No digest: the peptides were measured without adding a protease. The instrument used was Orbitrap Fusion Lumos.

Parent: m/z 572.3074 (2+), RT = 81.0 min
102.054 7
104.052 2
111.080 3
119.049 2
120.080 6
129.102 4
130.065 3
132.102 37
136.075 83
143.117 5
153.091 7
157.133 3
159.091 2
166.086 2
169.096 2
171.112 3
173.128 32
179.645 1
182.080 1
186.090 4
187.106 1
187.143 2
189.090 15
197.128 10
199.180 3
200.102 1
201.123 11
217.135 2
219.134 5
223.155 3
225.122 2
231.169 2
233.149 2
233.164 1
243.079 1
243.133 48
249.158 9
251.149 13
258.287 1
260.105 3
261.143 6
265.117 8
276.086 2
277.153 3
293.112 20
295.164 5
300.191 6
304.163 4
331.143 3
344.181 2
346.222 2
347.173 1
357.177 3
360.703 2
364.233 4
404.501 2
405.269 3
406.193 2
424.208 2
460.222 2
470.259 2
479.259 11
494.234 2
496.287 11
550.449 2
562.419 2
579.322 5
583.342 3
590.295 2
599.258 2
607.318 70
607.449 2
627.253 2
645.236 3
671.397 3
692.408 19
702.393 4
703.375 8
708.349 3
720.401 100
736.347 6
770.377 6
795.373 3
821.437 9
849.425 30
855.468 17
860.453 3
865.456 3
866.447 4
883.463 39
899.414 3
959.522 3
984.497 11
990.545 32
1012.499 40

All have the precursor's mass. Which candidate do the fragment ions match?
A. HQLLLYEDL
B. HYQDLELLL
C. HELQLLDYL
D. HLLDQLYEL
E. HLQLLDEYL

Choice D (HLLDQLYEL). Ion matches (b and y): 2 for A, 3 for B, 3 for C, 12 for D and 7 for E.

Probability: 99%
Assigned peaks:
- 132.102: y1+
- 261.143: y2+
- 424.208: y3+
- 251.149: b2+
- 364.233: b3+
- 479.259: b4+
- 607.318: b5+
- 304.163: b5++
- 720.401: b6+
- 360.703: b6++
- 883.463: b7+
- 1012.499: b8+
- 243.133: y2-H2O+
- 406.193: y3-H2O+
- 346.222: b3-H2O+
- 590.295: b5-NH3+
- 702.393: b6-H2O+
- 703.375: b6-NH3+
- 865.456: b7-H2O+
- 223.155: a2+
- 579.322: a5+
- 692.408: a6+
- 855.468: a7+
- 249.158: internal LY-CO
- 265.117: internal YE-CO
- 277.153: internal LY
- 293.112: internal YE
- 357.177: internal LDQ
- 470.259: internal LLDQ
- 102.054: immonium E
- 136.075: immonium Y